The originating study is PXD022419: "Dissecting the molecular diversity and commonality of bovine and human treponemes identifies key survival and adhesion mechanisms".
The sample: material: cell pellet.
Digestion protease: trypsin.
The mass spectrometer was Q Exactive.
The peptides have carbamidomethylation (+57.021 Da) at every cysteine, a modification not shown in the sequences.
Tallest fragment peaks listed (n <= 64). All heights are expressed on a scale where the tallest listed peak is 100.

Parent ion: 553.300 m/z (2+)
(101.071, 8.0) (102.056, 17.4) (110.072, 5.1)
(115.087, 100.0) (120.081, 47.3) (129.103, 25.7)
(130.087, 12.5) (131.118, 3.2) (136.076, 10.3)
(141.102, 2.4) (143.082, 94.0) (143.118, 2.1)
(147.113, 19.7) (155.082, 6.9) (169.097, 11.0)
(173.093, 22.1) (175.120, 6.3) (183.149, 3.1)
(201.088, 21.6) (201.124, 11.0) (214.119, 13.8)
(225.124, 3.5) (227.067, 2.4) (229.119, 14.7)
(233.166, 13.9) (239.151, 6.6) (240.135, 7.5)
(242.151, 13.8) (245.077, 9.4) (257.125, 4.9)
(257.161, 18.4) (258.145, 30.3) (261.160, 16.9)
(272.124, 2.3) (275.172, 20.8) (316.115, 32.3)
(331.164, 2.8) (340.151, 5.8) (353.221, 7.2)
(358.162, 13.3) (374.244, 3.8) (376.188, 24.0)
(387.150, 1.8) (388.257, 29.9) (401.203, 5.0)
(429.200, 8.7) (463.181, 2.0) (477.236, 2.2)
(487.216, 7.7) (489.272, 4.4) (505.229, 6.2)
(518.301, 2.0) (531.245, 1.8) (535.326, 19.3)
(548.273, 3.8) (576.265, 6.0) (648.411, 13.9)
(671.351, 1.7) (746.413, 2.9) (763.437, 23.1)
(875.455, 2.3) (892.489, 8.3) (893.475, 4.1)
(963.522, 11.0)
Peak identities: 147.113 y(1); 275.172 y(2); 388.257 y(3); 535.326 y(4); 648.411 y(5); 763.437 y(6); 892.489 y(7); 963.522 y(8); 143.082 b(2); 214.119 b(3); 129.103 y(1)-18; 130.087 y(1)-17; 257.161 y(2)-18; 258.145 y(2)-17; 518.301 y(4)-17; 746.413 y(6)-17; 875.455 y(7)-17; 115.087 a(2); 173.093 int AE-28; 201.088 int AE; 201.124 int DL-28; 227.067 int ED-18; 229.119 int DL; 233.166 int LF-28; 242.151 int LQ; 245.077 int ED; 261.160 int LF; 272.124 int AAE; 316.115 int AED; 340.151 int EDL-18; 358.162 int EDL; 374.244 int LFL; 376.188 int DLF; 387.150 int AAED; 429.200 int AEDL; 489.272 int DLFL; 505.229 int EDLF; 101.071 Q immonium; 102.056 E immonium; 120.081 F immonium
Shortlist: {"AAAEDLFLQK": "high"}
Modifications: none
Formula: C50H80N12O16
Explained intensity: 86%
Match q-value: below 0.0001
Order not fixed by the main ion series: none